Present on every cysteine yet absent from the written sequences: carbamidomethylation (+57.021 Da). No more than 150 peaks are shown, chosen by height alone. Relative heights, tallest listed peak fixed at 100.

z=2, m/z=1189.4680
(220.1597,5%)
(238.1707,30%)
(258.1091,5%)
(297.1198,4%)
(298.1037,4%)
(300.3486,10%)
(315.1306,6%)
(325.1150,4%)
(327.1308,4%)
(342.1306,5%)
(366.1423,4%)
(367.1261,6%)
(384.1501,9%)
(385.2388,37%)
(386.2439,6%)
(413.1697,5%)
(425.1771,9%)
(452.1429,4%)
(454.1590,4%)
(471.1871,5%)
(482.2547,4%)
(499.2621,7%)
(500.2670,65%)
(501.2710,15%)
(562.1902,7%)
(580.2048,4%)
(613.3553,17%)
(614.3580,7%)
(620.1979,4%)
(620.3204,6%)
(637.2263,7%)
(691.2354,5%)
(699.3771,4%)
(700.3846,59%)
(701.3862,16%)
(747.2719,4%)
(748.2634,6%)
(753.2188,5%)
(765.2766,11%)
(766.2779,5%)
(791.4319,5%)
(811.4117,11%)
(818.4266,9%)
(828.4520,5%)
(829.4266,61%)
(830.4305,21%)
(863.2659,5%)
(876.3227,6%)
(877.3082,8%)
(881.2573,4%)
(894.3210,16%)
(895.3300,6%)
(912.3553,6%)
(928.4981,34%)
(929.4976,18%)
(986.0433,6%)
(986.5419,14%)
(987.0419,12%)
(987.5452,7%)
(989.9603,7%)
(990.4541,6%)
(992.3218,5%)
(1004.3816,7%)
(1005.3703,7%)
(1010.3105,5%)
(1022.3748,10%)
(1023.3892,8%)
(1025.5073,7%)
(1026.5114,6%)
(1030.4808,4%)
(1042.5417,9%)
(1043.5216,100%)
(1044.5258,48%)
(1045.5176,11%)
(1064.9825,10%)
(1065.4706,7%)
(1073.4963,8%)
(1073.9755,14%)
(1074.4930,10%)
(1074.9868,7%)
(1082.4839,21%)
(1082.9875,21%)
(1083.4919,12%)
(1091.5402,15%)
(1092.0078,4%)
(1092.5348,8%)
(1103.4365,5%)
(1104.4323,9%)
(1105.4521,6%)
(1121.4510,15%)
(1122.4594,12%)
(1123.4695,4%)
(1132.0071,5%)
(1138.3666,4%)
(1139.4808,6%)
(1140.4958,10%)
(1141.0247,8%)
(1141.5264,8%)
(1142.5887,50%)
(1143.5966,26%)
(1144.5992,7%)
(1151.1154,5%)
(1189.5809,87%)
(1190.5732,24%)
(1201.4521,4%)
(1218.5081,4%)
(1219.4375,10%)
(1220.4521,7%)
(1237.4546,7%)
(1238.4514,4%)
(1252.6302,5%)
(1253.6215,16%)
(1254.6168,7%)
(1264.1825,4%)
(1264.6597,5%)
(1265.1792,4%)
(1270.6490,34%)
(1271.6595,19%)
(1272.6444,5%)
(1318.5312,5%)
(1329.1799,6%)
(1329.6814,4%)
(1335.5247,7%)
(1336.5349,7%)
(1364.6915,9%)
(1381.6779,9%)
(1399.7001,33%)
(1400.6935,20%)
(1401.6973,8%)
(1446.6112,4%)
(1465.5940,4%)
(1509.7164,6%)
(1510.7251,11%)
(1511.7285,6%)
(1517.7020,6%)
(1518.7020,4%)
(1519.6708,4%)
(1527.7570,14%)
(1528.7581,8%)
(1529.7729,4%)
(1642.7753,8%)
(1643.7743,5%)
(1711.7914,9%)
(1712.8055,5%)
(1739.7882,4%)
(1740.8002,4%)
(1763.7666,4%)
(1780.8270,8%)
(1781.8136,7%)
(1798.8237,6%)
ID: GQES[Phospho]SS[Phospho]DQEQVDVESIDFSK[Label:2H(4)]
ID confidence: 0.70
Alternative assignments: GQES[Phospho]S[Phospho]SDQEQVDVESIDFSK[Label:2H(4)] (prob. 0.15); GQESS[Phospho]S[Phospho]DQEQVDVESIDFSK[Label:2H(4)] (prob. 0.10)
These differ only in where the modification sits.
Species: Homo sapiens; Neutral mass: 2376.921 Da
Interpreted peaks (first sequence):
220.1597,y2-H2O
238.1707,y2
258.1091,internal-QE
297.1198,b3-H2O
298.1037,b3-NH3
315.1306,b3
384.1501,b4-H3PO4
385.2388,y3
386.2439,y3 isotope
471.1871,b5-H3PO4
482.2547,y4-H2O
500.2670,y4
501.2710,y4 isotope
613.3553,y5
614.3580,y5 isotope
700.3846,y6
701.3862,y6 isotope
753.2188,b7-H3PO4
811.4117,y7-H2O
829.4266,y7
830.4305,y7 isotope
928.4981,y8
929.4976,y8 isotope
1010.3105,b9-H3PO4
1025.5073,y9-H2O
1026.5114,y9-H2O isotope
1043.5216,y9
1044.5258,y9 isotope
1138.3666,b10-H3PO4
1142.5887,y10
1143.5966,y10 isotope
1144.5992,y10 2nd isotope
1237.4546,b11-H3PO4
1238.4514,b11-H3PO4 isotope
1252.6302,y11-H2O
1253.6215,y11-NH3
1254.6168,y11-NH3 isotope
1270.6490,y11
1271.6595,y11 isotope
1381.6779,y12-H2O
1399.7001,y12
1400.6935,y12 isotope
1401.6973,y12 2nd isotope
1510.7251,y13-NH3
1511.7285,y13-NH3 isotope
1527.7570,y13
1528.7581,y13 isotope
1529.7729,y13 2nd isotope
1642.7753,y14
1643.7743,y14 isotope
1711.7914,y15-H3PO4
1712.8055,y15-H3PO4 isotope
1798.8237,y16-H3PO4

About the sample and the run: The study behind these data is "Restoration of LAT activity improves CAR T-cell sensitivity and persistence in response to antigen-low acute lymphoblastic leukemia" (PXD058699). Sampled organism(s): Homo sapiens. Sample conditions: strain: Jurkat (CD22BBz CAR clone) co-incubated with NALM6; material: cells; time: 15 min co-incubation; extract: phosphopeptides (TiO2 and Fe-NTA enrichment); fraction: high pH fraction 11. The digesting enzyme was trypsin. The spectra come from Q Exactive HF-X, and fragmentation was by HCD.